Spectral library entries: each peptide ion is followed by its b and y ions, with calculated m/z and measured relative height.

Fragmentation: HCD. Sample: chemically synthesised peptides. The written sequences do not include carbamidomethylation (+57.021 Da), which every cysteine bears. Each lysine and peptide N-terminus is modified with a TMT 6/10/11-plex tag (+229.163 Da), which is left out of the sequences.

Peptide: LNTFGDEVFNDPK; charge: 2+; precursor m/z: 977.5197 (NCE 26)
343.2543 40 b1
376.2757 30 y1
457.2972 20 b2
473.3285 999 y2
558.3448 30 b3
588.3555 20 y3
702.3984 20 y4
705.4133 30 b4
849.4668 20 y5
877.4617 100 b6
948.5352 20 y6
1006.5043 30 b7
1077.5778 50 y7
1105.5728 40 b8
1249.6262 30 y9
1252.6411 30 b9
1366.6841 20 b10
1396.6946 20 y10
1481.7109 639 b11
1611.7853 20 y12

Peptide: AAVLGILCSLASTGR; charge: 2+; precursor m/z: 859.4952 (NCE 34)
175.1190 140 y1
232.1404 50 y2
301.2073 569 b1
333.1881 60 y3
372.2444 779 b2
420.2201 100 y4
471.3128 999 b3
491.2572 90 y5
584.3969 639 b4
604.3413 50 y6
641.4184 310 b5
691.3734 90 y7
754.5024 370 b6
851.4040 190 y8
867.5865 200 b7
964.4880 220 y9
1027.6172 30 b8
1077.5721 90 y10
1114.6492 40 b9
1134.5936 400 y11
1227.7333 30 b10
1247.6776 320 y12
1298.7704 50 b11
1346.7461 120 y13
1385.8024 20 b12
1417.7832 120 y14

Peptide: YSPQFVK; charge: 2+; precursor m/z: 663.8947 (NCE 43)
376.2757 999 y1
393.2336 999 b1
424.2656 10 y5^2
475.3441 400 y2
480.2656 619 b2
577.3184 30 b3
622.4125 290 y3
705.3769 240 b4
750.4711 60 y4
847.5239 230 y5
852.4453 120 b5
934.5559 90 y6
951.5137 40 b6

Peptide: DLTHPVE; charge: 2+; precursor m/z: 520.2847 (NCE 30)
148.0604 20 y1
247.1288 110 y2
344.1816 879 y3
348.6975 609 b4^2
397.2239 180 b5^2
446.7581 579 b6^2
458.2812 60 b2
481.2405 20 y4
559.3289 350 b3
695.3723 40 y6
696.3878 999 b4

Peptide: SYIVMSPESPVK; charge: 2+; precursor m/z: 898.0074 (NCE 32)
317.2022 320 b1
376.2757 719 y1
443.2658 40 y6^2
475.3441 50 y2
480.2656 669 b2
572.3969 669 y3
593.3496 939 b3
659.4290 500 y4
692.4180 919 b4
788.4716 60 y5
823.4586 669 b5
885.5243 999 y6
910.4905 639 b6
972.5563 579 y7
1103.5968 500 y8
1136.5859 150 b8
1202.6653 350 y9
1223.6179 170 b9
1315.7493 130 y10
1320.6707 20 b10
1419.7391 60 b11
1478.8126 60 y11